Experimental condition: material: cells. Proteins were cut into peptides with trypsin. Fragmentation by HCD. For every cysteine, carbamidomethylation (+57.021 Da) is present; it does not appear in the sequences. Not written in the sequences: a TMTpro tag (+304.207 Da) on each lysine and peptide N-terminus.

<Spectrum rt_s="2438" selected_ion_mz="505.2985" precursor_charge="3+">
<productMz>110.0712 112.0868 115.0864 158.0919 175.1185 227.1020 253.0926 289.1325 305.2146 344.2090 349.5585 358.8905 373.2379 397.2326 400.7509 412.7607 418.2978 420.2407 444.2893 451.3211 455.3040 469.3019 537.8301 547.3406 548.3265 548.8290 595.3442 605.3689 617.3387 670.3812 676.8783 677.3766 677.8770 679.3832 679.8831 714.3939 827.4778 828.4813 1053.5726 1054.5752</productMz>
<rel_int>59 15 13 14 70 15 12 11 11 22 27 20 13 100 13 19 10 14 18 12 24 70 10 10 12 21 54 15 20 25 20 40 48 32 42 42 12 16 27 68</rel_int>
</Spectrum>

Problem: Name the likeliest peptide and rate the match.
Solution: RPELPPTLMR (high)

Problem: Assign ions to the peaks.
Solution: {"175.1185": "y1 +R", "617.3387": "y5", "714.3939": "y6 +P", "827.4778": "y7 +L", "1053.5726": "y9 +PE", "344.2090": "b3++ +RPE", "400.7509": "b4++ +L", "548.3265": "b7++ +PPT", "670.3812": "b9++ +LM", "158.0919": "y1-NH3", "289.1325": "y2-NH3", "112.0868": "Imm-R-NH3", "305.2146": "intact tag"}

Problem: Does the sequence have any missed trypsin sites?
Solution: No missed sites.

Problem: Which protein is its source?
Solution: Kanadaptin (SLC4A1AP, Q9BWU0), residues 577 to 586.

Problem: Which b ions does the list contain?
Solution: b3, b4, b7 and b9.